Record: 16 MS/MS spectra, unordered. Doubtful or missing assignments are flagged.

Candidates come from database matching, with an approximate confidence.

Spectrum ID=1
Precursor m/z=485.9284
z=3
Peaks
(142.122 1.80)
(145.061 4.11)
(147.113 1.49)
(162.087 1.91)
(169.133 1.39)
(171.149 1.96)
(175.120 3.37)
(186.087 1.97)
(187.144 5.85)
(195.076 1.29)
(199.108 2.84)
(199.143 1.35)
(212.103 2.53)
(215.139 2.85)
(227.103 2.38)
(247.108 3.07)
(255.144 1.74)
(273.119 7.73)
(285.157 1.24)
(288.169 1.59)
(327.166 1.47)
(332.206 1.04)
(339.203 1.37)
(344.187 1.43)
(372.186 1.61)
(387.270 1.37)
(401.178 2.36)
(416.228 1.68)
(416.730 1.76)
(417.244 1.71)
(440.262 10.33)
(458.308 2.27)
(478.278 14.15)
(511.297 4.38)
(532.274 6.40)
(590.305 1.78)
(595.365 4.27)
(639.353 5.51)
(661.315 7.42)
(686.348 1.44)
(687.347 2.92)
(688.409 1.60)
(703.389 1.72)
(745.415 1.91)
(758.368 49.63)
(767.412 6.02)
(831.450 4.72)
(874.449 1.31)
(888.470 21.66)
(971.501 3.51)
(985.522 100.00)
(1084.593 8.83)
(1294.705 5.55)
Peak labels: 145.061 -> b2, 171.149 -> internal VV-CO, 175.120 -> y1, 186.087 -> internal GQ, 199.143 -> internal VV, 273.119 -> b3, 285.157 -> internal GQV, 372.186 -> b4, 387.270 -> y3, 416.228 -> y7(2+), 416.730 -> y7(2+) iso1, 458.308 -> y4, 831.450 -> y7, 888.470 -> y8, 985.522 -> y9, 1084.593 -> y10, 1294.705 -> y12-NH3
Likeliest peptide: SGQVVPGYGH[Oxidation]AVLR
Chance of being right: 35%

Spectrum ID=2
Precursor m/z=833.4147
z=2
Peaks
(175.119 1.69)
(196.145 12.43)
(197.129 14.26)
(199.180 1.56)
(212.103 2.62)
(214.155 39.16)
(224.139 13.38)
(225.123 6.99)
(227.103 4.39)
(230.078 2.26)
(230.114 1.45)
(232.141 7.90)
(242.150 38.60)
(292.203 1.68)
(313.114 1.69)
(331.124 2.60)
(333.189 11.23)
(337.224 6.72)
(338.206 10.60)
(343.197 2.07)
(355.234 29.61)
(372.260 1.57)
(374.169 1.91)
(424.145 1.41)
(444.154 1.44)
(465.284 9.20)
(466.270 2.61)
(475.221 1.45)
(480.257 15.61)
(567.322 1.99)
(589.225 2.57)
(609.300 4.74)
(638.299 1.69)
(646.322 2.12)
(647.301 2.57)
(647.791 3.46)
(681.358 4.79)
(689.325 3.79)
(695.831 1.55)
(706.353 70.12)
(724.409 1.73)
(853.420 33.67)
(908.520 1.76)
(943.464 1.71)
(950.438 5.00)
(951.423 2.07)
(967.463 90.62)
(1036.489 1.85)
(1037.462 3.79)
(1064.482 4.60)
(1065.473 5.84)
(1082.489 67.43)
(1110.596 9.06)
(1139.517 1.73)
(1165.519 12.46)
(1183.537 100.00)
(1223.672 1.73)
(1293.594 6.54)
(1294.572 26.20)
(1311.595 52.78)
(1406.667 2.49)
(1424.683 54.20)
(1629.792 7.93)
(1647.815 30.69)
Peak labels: 175.119 -> y1, 212.103 -> internal QT-H2O, 214.155 -> a2, 224.139 -> b2-H2O, 225.123 -> b2-NH3, 227.103 -> internal PE, 230.078 -> internal N[Deamidated]N, 230.114 -> internal QT, 232.141 -> y2, 242.150 -> b2, 313.114 -> internal TN[Deamidated]N-H2O, 331.124 -> internal TN[Deamidated]N, 333.189 -> y3, 337.224 -> b3-H2O, 338.206 -> b3-NH3, 343.197 -> internal LQT, 355.234 -> b3, 374.169 -> internal FPE, 465.284 -> b4-H2O, 466.270 -> b4-NH3, 475.221 -> internal PEFT, 480.257 -> y4, 609.300 -> y5, 647.301 -> y11-H2O(2+), 647.791 -> y11-NH3(2+), 681.358 -> b6-H2O, 689.325 -> y6-NH3, 706.353 -> y6, 853.420 -> y7, 950.438 -> y8-NH3, 967.463 -> y8, 1064.482 -> y9-H2O, 1065.473 -> y9-NH3, 1082.489 -> y9, 1165.519 -> y10-H2O, 1183.537 -> y10, 1293.594 -> y11-H2O, 1294.572 -> y11-NH3, 1311.595 -> y11, 1406.667 -> y12-H2O, 1424.683 -> y12
Likeliest peptide: QLLQTN[Deamidated]NFPEFTGR
Chance of being right: 99%

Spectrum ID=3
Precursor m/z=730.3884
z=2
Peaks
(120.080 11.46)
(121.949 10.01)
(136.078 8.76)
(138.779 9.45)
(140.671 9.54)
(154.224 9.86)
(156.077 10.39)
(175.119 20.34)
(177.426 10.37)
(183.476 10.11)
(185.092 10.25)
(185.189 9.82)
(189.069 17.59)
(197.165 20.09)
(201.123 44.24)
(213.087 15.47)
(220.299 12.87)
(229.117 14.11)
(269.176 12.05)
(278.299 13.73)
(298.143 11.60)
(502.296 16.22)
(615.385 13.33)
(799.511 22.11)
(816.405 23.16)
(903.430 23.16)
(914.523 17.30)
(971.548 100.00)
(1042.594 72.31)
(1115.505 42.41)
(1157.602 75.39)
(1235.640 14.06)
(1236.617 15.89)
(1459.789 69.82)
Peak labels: 175.119 -> y1, 189.069 -> b2, 201.123 -> internal ID-CO, 229.117 -> internal ID, 502.296 -> y4, 615.385 -> y5, 799.511 -> y7, 914.523 -> y8, 971.548 -> y9, 1042.594 -> y10, 1157.602 -> y11
Likeliest peptide: MGIDAGDAIILVDR as its M+1 isotope
Chance of being right: 99%

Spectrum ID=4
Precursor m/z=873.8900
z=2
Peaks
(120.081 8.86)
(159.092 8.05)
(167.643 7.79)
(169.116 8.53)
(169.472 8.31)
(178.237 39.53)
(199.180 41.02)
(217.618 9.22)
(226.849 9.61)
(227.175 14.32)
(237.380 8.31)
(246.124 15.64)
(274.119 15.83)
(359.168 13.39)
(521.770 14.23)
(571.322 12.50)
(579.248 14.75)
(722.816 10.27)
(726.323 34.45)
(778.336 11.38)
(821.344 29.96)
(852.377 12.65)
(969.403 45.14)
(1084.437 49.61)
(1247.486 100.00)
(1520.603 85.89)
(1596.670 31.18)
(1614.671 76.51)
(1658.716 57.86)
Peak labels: 120.081 -> F immonium, 159.092 -> W immonium, 199.180 -> a2, 227.175 -> b2, 246.124 -> internal SW-CO, 274.119 -> internal SW, 359.168 -> y3, 579.248 -> y5, 726.323 -> y6, 969.403 -> y8, 1084.437 -> y9, 1247.486 -> y10, 1520.603 -> y12
Likeliest peptide: LISWYDNEFGYSN[Ammonia-loss]R
Chance of being right: 70%

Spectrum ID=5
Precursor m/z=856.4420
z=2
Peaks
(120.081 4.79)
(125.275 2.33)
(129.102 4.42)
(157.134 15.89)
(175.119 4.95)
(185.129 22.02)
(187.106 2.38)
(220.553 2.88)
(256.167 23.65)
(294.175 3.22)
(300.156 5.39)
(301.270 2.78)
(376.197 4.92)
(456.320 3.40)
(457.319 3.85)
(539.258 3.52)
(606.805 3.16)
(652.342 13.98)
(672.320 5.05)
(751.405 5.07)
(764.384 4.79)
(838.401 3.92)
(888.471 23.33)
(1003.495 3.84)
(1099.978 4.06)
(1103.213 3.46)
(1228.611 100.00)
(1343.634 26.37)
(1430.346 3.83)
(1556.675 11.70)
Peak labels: 157.134 -> a2, 175.119 -> y1, 185.129 -> b2, 256.167 -> b3, 300.156 -> internal ALD, 376.197 -> y3, 539.258 -> y4, 652.342 -> y5, 672.320 -> y11(2+), 751.405 -> y6, 764.384 -> y13(2+), 888.471 -> y7, 1003.495 -> y8, 1228.611 -> y10, 1343.634 -> y11
Likeliest peptide: AIALDPQN[Deamidated]HVLYSNR
Chance of being right: 99%

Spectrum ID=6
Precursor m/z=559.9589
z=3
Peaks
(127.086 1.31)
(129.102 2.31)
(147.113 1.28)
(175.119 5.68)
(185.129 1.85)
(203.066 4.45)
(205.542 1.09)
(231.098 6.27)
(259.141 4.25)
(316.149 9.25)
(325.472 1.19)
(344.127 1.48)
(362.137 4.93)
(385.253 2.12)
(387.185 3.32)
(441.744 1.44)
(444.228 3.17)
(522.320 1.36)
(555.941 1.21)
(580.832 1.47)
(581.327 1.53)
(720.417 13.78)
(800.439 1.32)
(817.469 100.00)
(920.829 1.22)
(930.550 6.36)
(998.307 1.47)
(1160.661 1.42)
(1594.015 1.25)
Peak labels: 175.119 -> y1, 185.129 -> internal IA, 203.066 -> b2, 231.098 -> internal TE, 316.149 -> b3, 344.127 -> internal MTE-H2O, 362.137 -> internal MTE, 385.253 -> y3, 387.185 -> b4, 522.320 -> y4, 580.832 -> y10(2+), 720.417 -> y6, 800.439 -> y7-NH3, 817.469 -> y7, 930.550 -> y8, 1160.661 -> y10
Likeliest peptide: SDIAMTELPPTHPIR
Chance of being right: 99%

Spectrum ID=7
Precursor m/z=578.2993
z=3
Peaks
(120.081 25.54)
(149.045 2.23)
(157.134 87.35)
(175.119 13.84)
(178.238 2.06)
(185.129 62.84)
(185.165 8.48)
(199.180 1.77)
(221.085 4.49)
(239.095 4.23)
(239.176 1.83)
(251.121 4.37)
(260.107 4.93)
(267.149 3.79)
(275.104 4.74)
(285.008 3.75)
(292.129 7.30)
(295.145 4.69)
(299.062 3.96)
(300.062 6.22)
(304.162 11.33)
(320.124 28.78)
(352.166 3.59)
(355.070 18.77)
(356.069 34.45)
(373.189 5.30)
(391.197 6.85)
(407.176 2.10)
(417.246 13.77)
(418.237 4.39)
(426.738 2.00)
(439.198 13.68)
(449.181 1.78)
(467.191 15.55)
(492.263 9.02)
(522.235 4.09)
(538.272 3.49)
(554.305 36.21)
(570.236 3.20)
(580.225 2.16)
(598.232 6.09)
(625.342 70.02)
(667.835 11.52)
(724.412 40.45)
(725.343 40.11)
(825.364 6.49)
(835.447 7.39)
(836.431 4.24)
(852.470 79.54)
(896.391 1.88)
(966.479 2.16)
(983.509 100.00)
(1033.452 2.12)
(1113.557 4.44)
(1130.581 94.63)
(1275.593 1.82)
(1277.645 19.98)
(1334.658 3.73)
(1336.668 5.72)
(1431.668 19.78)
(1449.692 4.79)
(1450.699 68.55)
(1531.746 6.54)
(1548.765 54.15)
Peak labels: 120.081 -> F immonium, 157.134 -> a2, 175.119 -> y1, 185.129 -> b2, 260.107 -> internal MQ, 267.149 -> internal FF-CO, 295.145 -> internal FF, 304.162 -> y2, 320.124 -> internal N[Deamidated]GF, 352.166 -> internal GFF, 407.176 -> internal FMQ, 417.246 -> y3, 426.738 -> y7(2+), 467.191 -> internal N[Deamidated]GFF, 492.263 -> y8(2+), 554.305 -> y4, 625.342 -> y5, 667.835 -> y11(2+), 724.412 -> y6, 835.447 -> y7-NH3, 852.470 -> y7, 966.479 -> y8-NH3, 983.509 -> y8, 1113.557 -> y9-NH3, 1130.581 -> y9, 1277.645 -> y10, 1334.658 -> y11, 1449.692 -> y12, 1531.746 -> y13-NH3, 1548.765 -> y13
Likeliest peptide: ALVN[Deamidated]GFFMQVAHLER
Chance of being right: 90%

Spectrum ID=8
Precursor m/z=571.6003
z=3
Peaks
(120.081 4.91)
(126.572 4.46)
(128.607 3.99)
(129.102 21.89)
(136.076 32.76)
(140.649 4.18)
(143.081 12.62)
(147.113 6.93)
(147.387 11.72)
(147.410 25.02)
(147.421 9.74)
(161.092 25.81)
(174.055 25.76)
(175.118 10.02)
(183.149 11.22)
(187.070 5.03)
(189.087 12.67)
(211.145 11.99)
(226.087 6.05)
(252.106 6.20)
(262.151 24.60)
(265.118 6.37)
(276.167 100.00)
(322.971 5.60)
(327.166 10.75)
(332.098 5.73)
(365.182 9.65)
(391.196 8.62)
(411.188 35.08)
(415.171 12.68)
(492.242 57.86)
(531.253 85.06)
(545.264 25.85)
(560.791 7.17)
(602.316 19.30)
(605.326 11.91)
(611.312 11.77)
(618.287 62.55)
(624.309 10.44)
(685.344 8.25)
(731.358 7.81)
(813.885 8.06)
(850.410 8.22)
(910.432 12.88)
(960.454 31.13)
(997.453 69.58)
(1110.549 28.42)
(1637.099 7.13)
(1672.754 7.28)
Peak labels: 136.076 -> Y immonium, 161.092 -> a2, 175.118 -> y1, 189.087 -> b2, 276.167 -> y2, 391.196 -> y3, 415.171 -> internal YNH, 492.242 -> y4, 605.326 -> y5, 624.309 -> y10(2+), 910.432 -> y7, 997.453 -> y8, 1110.549 -> y9
Likeliest peptide: STYNHLSSW[Dioxidation]LTDTR
Chance of being right: 90%

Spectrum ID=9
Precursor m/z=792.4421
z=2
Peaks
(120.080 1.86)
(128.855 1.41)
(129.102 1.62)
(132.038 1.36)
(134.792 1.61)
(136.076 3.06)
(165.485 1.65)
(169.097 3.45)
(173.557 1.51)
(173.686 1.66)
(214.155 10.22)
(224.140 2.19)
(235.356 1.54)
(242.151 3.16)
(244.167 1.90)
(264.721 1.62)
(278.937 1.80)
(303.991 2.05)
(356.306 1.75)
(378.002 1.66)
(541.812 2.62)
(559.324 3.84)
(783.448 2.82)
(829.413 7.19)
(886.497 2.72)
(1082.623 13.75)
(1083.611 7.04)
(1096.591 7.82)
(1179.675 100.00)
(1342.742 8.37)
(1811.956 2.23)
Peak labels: 136.076 -> Y immonium, 214.155 -> a2, 224.140 -> b2-H2O, 242.151 -> b2, 541.812 -> y10(2+), 559.324 -> y5, 783.448 -> p-H2O(2+), 886.497 -> y8, 1082.623 -> y10, 1179.675 -> y11, 1342.742 -> y12
Likeliest peptide: QIYPPVN[Deamidated]VLPSLSR
Chance of being right: 85%

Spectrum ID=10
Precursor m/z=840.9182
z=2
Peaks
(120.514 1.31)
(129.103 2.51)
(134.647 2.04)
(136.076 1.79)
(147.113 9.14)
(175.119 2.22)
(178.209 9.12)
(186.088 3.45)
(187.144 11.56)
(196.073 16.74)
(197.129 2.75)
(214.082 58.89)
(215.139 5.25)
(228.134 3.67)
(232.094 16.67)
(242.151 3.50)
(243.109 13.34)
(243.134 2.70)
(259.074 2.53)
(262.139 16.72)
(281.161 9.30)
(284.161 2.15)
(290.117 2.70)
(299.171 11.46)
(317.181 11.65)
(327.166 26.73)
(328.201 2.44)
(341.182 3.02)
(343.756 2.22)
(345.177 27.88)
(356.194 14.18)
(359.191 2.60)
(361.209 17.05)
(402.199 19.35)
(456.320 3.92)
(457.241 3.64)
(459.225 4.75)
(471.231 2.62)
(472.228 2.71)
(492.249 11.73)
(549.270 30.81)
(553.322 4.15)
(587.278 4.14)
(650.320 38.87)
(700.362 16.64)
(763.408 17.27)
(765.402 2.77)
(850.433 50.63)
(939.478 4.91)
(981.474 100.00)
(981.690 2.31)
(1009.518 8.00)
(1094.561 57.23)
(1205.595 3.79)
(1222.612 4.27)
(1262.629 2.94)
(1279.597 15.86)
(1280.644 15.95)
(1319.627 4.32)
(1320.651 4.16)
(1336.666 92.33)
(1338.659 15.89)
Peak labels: 129.103 -> y1-H2O, 147.113 -> y1, 186.088 -> internal GQ, 187.144 -> internal TI-CO, 197.129 -> internal TI-H2O, 214.082 -> b2-H2O, 215.139 -> internal TI, 228.134 -> internal IGG, 232.094 -> b2, 242.151 -> internal QI, 243.109 -> internal GGQ, 262.139 -> y2, 290.117 -> internal TGM, 299.171 -> internal GQI, 317.181 -> a3, 327.166 -> b3-H2O, 345.177 -> b3, 356.194 -> internal IGGQ, 359.191 -> internal SLTG, 361.209 -> y3, 402.199 -> b4, 459.225 -> b5, 492.249 -> y4, 549.270 -> y5, 587.278 -> b6, 650.320 -> y6, 700.362 -> b7, 763.408 -> y7, 850.433 -> y8, 981.474 -> y9, 1094.561 -> y10, 1205.595 -> y11-NH3, 1222.612 -> y11, 1262.629 -> y12-NH3, 1319.627 -> y13-NH3, 1336.666 -> y13
Likeliest peptide: [Carbamyl]-STIGGQIMSLTGMVDK
Chance of being right: 90%

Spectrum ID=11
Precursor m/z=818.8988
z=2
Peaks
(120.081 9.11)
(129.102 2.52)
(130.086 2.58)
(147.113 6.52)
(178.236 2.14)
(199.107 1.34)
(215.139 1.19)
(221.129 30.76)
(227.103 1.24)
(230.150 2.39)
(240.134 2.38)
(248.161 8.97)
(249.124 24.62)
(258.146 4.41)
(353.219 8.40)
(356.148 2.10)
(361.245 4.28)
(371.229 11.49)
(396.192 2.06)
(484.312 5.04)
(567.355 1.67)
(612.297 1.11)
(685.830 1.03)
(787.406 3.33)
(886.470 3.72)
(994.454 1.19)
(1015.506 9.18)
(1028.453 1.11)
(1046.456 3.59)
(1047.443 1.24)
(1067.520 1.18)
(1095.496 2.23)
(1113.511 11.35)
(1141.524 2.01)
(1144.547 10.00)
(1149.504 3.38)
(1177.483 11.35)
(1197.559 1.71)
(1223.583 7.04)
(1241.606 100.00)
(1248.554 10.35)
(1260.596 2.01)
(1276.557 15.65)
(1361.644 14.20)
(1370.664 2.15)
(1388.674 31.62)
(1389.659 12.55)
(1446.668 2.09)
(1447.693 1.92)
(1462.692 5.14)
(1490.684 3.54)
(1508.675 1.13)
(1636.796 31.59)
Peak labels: no ion series assigned
Likeliest peptide: no peptide assigned

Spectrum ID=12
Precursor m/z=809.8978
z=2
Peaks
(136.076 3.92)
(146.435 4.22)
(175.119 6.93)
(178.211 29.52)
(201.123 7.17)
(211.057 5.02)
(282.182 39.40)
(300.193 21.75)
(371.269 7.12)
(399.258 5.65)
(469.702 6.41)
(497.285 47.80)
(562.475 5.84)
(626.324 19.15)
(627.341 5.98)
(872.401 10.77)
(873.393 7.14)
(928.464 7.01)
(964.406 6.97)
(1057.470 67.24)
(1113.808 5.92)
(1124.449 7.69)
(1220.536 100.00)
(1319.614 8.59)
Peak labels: 136.076 -> Y immonium, 175.119 -> y1, 201.123 -> internal SL, 282.182 -> b3-H2O, 300.193 -> b3, 371.269 -> a4, 399.258 -> b4, 497.285 -> y5, 626.324 -> y6, 872.401 -> y8, 1057.470 -> y10, 1220.536 -> y11, 1319.614 -> y12
Likeliest peptide: VSLVYGQMN[Deamidated]EPPGAR
Chance of being right: 95%

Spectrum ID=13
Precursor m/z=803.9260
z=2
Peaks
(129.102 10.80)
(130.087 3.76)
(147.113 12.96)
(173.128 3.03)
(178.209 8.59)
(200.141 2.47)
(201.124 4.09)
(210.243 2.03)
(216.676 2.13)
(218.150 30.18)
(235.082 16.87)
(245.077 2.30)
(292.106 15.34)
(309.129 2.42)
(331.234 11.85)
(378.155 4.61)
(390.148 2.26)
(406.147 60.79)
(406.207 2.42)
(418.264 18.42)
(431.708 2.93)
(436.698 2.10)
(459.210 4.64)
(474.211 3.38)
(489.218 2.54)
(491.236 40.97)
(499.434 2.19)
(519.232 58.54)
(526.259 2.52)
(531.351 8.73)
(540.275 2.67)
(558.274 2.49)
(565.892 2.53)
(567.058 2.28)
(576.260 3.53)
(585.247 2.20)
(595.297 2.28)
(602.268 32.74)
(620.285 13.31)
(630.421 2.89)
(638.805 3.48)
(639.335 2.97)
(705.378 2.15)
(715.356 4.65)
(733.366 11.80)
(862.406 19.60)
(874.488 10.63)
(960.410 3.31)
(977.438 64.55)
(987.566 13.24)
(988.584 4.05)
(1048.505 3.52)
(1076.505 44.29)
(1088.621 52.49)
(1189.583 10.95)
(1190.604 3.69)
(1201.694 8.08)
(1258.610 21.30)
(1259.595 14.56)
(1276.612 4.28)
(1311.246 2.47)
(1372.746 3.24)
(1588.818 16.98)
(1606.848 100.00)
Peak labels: 129.102 -> y1-H2O, 130.087 -> y1-NH3, 147.113 -> y1, 200.141 -> y2-H2O, 201.124 -> y2-NH3, 218.150 -> y2, 235.082 -> b2, 245.077 -> internal ED, 292.106 -> b3, 331.234 -> y3, 378.155 -> a4, 406.147 -> b4, 418.264 -> y4, 431.708 -> b8(2+), 459.210 -> internal TLED, 489.218 -> b9(2+), 491.236 -> a5, 519.232 -> b5, 531.351 -> y5, 595.297 -> b11(2+), 602.268 -> b6-H2O, 620.285 -> b6, 630.421 -> y6, 638.805 -> b12(2+), 715.356 -> b7-H2O, 733.366 -> b7, 862.406 -> b8, 874.488 -> y8, 960.410 -> b9-NH3, 977.438 -> b9, 987.566 -> y9, 1048.505 -> a10, 1076.505 -> b10, 1088.621 -> y10, 1189.583 -> b11, 1201.694 -> y11, 1258.610 -> b12-H2O, 1259.595 -> b12-NH3, 1276.612 -> b12, 1372.746 -> y13, 1606.848 -> p
Likeliest peptide: HN[Ammonia-loss]GNITLEDVISIAK
Chance of being right: 55%
Could also be: HNGN[Ammonia-loss]ITLEDVISIAK (20%)

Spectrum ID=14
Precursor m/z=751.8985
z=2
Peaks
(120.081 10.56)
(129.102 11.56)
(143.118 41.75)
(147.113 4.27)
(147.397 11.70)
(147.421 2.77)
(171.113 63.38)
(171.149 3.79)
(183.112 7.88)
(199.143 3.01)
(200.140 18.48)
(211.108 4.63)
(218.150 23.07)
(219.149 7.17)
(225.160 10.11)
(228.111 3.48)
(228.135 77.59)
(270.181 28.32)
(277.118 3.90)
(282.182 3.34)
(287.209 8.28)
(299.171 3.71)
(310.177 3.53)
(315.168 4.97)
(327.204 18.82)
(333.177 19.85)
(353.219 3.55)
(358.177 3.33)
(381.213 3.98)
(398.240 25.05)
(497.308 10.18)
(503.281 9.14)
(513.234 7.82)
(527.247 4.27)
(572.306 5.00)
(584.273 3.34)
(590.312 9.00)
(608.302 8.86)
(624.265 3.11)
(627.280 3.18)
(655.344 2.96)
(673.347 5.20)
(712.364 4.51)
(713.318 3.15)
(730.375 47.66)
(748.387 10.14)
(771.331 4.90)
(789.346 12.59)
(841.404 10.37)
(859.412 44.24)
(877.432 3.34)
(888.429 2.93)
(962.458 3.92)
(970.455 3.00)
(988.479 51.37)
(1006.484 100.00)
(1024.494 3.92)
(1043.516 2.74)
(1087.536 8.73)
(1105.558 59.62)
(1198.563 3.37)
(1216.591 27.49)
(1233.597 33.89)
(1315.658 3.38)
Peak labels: no ion series assigned
Likeliest peptide: no peptide assigned

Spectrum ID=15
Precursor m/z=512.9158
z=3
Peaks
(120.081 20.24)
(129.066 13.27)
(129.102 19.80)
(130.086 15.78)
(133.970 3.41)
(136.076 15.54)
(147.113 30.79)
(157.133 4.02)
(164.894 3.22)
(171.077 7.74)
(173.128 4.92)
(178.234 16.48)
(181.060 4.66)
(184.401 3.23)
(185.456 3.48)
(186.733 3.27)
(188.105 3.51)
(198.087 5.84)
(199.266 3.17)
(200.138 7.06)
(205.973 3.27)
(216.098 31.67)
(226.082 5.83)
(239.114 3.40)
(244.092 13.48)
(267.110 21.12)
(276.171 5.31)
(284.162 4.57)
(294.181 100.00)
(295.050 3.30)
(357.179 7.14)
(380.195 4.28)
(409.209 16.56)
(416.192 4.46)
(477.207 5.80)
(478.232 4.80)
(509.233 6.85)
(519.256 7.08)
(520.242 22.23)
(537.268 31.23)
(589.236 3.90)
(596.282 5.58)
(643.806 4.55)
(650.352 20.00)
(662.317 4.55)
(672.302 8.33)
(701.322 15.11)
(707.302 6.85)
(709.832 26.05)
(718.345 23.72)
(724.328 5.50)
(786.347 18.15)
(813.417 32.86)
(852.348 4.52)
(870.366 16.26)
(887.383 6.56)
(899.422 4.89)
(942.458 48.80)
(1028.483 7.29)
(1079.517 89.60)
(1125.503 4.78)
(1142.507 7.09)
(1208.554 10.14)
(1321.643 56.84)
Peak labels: 120.081 -> F immonium, 129.102 -> y1-H2O, 130.086 -> y1-NH3, 136.076 -> Y immonium, 147.113 -> y1, 188.105 -> a2, 198.087 -> b2-H2O, 216.098 -> b2, 239.114 -> internal EH-CO, 244.092 -> internal QN[Deamidated], 267.110 -> internal EH, 276.171 -> y2-H2O, 294.181 -> y2, 357.179 -> internal NLE, 380.195 -> internal LEH, 409.209 -> y3, 509.233 -> internal LEHE, 519.256 -> y4-H2O, 520.242 -> y4-NH3, 537.268 -> y4, 650.352 -> y5, 707.302 -> b6-NH3, 709.832 -> y11-NH3(2+), 718.345 -> y11(2+), 724.328 -> b6, 813.417 -> y6, 870.366 -> b7-NH3, 887.383 -> b7, 942.458 -> y7, 1079.517 -> y8, 1208.554 -> y9, 1321.643 -> y10
Likeliest peptide: TNLEHEYIQN[Deamidated]FK
Chance of being right: 99%

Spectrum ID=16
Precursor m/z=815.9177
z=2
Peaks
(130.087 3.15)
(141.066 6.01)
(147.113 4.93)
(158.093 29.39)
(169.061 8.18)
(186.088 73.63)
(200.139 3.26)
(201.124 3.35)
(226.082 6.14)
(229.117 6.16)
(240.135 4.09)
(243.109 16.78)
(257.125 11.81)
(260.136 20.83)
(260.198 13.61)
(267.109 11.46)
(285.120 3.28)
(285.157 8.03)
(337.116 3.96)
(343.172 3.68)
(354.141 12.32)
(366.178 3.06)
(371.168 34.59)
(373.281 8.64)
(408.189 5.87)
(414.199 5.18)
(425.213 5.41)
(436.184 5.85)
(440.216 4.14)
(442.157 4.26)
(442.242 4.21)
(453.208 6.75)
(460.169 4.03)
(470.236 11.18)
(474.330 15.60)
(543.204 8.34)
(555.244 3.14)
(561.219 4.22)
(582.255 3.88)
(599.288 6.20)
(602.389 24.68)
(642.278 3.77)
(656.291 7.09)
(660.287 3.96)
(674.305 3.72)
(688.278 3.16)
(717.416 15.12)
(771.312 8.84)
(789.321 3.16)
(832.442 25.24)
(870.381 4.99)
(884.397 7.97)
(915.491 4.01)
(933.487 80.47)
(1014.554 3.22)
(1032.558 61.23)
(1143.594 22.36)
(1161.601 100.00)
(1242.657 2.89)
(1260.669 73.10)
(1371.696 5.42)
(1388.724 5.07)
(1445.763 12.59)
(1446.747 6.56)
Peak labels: 130.087 -> y1-NH3, 147.113 -> y1, 158.093 -> a2, 169.061 -> b2-NH3, 186.088 -> b2, 201.124 -> internal VT, 226.082 -> b3-NH3, 229.117 -> internal VE, 243.109 -> b3, 257.125 -> internal AGQ, 260.198 -> y2, 285.157 -> internal GQV, 343.172 -> a4, 354.141 -> b4-NH3, 371.168 -> b4, 373.281 -> y3, 414.199 -> internal GQVE, 442.242 -> a5, 453.208 -> b5-NH3, 470.236 -> b5, 474.330 -> y4, 582.255 -> b6-NH3, 602.389 -> y6, 717.416 -> y7, 832.442 -> y8, 933.487 -> y9, 1014.554 -> y10-H2O, 1032.558 -> y10, 1143.594 -> y11-H2O, 1161.601 -> y11, 1242.657 -> y12-H2O, 1260.669 -> y12, 1371.696 -> y13-NH3, 1388.724 -> y13
Likeliest peptide: NAGQVEVTN[Deamidated]DGATILK
Chance of being right: 99%

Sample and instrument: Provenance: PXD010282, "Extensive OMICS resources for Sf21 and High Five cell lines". Organisms in this study: Spodoptera frugiperda and Trichoplusia ni. Digest: trypsin. Multiply charged fragments may be listed at their singly charged m/z, since the data were charge-deconvoluted.